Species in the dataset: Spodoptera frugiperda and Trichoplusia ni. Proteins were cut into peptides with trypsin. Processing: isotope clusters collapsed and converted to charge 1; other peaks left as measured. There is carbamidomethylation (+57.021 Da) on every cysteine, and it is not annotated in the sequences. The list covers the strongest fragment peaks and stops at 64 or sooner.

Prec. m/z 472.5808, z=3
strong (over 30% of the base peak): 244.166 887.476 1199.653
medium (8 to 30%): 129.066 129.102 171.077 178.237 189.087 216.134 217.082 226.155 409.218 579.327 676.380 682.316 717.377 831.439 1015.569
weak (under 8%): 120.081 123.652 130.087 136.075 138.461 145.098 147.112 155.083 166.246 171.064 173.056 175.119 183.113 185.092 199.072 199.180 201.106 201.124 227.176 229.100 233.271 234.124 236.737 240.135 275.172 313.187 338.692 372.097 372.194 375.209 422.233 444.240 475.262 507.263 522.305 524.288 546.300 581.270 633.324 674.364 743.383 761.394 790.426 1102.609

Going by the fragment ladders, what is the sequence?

The precursor is at m/z 472.5808, its charge is 3+, and its neutral mass is 1414.721 Da.

The y-ion series, read from the C-terminus, with a start of 19.018 (water plus a proton):
y1 175.119: +156.101 = R
y3 409.218: +234.099 = tentatively A + Y, or F + S, or H + P, order unknown
y4 522.305: +113.087 = L/I
y5 579.327: +57.022 = G
y6 676.380: +97.053 = P
y7 790.426: +114.046 = N
y8 887.476: +97.050 = P
y9 1015.569: +128.093 = K
y10 1102.609: +87.040 = S
y11 1199.653: +97.044 = P
From: last y ion; to: whole peptide (MH+); difference: 216.07 = tentatively D + T, or E + S, order unknown

Partial sequence: [216.07 Da]PSKPNPGL[234.099 Da]R. Each L may be isoleucine.

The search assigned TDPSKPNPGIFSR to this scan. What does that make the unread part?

216.07: TD, 216.075 by calculation
234.099: FS, 234.100 by calculation
Whole peptide: calculated 1414.720 Da, measured 1414.721.

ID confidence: firm
Explained peaks: 120.081 -> imm. F | 155.083 -> int. PG | 175.119 -> y1 | 185.092 -> int. PS | 189.087 -> a2 | 199.072 -> b2-H2O | 216.134 -> int. SK | 217.082 -> b2 | 226.155 -> int. KP | 313.187 -> int. PSK | 338.692 -> y6++ | 409.218 -> y3 | 444.240 -> y8++ | 522.305 -> y4 | 579.327 -> y5 | 676.380 -> y6 | 790.426 -> y7 | 887.476 -> y8 | 1015.569 -> y9 | 1102.609 -> y10 | 1199.653 -> y11